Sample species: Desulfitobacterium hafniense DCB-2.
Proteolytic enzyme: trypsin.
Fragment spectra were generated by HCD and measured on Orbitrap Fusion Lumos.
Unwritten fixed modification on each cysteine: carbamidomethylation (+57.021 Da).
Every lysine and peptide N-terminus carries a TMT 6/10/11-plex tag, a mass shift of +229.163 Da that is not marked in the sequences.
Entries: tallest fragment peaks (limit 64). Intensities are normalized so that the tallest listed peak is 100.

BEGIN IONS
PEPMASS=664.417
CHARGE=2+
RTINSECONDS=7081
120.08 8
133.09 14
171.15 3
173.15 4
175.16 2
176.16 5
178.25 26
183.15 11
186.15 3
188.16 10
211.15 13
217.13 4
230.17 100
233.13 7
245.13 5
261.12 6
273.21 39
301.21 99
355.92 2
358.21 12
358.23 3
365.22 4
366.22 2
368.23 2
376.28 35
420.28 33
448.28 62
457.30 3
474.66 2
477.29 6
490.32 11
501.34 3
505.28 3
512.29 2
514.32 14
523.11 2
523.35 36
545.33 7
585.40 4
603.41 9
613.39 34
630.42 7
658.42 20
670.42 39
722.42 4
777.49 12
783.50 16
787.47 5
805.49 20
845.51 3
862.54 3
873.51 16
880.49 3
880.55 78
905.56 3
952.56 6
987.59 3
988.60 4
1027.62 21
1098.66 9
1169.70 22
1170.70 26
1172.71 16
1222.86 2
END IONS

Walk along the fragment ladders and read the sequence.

Precursor at m/z 664.417 and 2+, hence neutral mass 1326.819 Da.

Reading the y ions from the C-terminus, with water plus a proton (19.018) as the start:
y1 376.28: +357.26 = K(+229.16)
y2 523.35: +147.07 = F
y3 670.42: +147.07 = F
y4 783.50: +113.08 = L/I
y5 880.55: +97.05 = P
y6 1027.62: +147.07 = F
Gap between the last y ion and the whole peptide (MH+): 300.21 = A with the terminal +229.16

b series read N-terminus first; origin at a proton (1.007):
b1 301.21: +300.20 = A with the terminal +229.16
b2 448.28: +147.07 = F
b3 545.33: +97.05 = P
b4 658.42: +113.09 = L/I
b5 805.49: +147.07 = F
b6 952.56: +147.07 = F
Subtract the last b ion from the whole peptide (MH+, less water): 357.26 = K(+229.16)

The sequence assigned to this spectrum is AFPLFFK, and its computed mass is 1326.811 Da. Caveat: nothing in these steps tells L from I.

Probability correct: 99%
Annotation: 120.08 is F immonium; 183.15 is internal-PL-CO; 211.15 is internal-PL; 217.13 is internal-FP-CO; 230.17 is cleaved tag; 245.13 is internal-FP; 273.21 is a1; 301.21 is b1; 358.21 is internal-FPL; 376.28 is y1; 420.28 is a2; 448.28 is b2; 505.28 is internal-FPLF; 523.35 is y2; 545.33 is b3; 630.42 is a4; 658.42 is b4; 670.42 is y3; 777.49 is a5; 783.50 is y4; 787.47 is b5-H2O; 805.49 is b5; 880.55 is y5; 952.56 is b6; 1027.62 is y6